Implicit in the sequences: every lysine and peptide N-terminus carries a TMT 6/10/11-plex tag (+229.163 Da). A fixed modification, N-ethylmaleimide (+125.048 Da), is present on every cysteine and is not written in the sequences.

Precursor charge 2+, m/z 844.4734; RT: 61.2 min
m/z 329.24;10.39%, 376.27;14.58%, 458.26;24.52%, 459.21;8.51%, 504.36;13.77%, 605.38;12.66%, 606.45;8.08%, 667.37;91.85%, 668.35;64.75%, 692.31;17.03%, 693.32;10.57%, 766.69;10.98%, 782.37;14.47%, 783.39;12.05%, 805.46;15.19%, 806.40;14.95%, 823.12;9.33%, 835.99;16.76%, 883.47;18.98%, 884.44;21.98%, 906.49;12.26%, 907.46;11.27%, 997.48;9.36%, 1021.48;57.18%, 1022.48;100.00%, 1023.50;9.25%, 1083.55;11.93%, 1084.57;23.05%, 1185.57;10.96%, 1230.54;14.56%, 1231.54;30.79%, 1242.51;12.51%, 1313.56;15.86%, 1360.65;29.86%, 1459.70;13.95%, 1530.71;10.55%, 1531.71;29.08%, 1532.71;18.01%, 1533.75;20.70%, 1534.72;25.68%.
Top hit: VEFSLTDYGAK [99%]
Elemental formula: C72[13C]8H124N14[15N]2O23; Calculated mass: 1686.9234 Da; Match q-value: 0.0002
Matched peaks:
* 376.27 = y1
* 504.36 = y3
* 667.37 = y4
* 782.37 = y5
* 883.47 = y6
* 1083.55 = y8
* 1230.54 = y9
* 329.24 = b1
* 458.26 = b2
* 605.38 = b3
* 692.31 = b4
* 805.46 = b5
* 906.49 = b6
* 1021.48 = b7
* 459.21 = b2 13C

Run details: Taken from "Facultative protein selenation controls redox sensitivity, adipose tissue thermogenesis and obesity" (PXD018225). Origin (species): Mus musculus. The protease used was trypsin. Instrument: LTQ Orbitrap Velos; fragmentation: CID. Low-resolution MS/MS; allow 0.5 m/z on fragment masses.